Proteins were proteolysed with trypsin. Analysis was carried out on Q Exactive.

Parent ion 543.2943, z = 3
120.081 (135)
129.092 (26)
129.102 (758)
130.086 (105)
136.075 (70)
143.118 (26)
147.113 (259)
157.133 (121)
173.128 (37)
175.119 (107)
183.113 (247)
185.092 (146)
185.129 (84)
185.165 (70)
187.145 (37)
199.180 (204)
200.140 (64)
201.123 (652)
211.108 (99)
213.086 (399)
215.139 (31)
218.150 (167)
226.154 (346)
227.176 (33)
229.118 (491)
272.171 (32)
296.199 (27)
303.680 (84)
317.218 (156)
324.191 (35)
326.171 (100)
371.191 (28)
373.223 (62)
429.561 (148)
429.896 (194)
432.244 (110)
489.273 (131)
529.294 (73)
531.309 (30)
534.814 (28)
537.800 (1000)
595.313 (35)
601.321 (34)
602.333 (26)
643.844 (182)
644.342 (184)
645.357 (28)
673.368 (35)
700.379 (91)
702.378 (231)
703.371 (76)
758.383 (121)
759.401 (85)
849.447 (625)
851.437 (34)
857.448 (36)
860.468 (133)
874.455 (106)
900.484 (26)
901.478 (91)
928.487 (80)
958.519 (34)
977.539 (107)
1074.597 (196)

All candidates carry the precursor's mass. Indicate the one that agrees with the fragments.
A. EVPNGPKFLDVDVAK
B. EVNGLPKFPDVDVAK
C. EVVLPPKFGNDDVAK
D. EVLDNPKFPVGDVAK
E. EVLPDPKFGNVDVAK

Answer: E
How many b and y ions match? 8 for A, 7 for B, 6 for C, 8 for D and 16 for E.

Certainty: high
Assignments:
147.113  y1+
218.150  y2+
317.218  y3+
432.244  y4+
531.309  y5+
645.357  y6+
702.378  y7+
849.447  y8+
977.539  y9+
489.273  y9++
1074.597  y10+
537.800  y10++
595.313  y11++
643.844  y12++
429.561  y12+++
700.379  y13++
229.118  b2+
129.102  y1-H2O+
130.086  y1-NH3+
200.140  y2-H2O+
529.294  y10-NH3++
211.108  b2-H2O+
324.191  b3-H2O+
201.123  a2+
185.092  internal-PD-CO
213.086  internal-PD
226.154  internal-PK
326.171  internal-LPD
373.223  internal-PKF
120.081  imm F
429.896  y12+++ isotope
644.342  y12++ isotope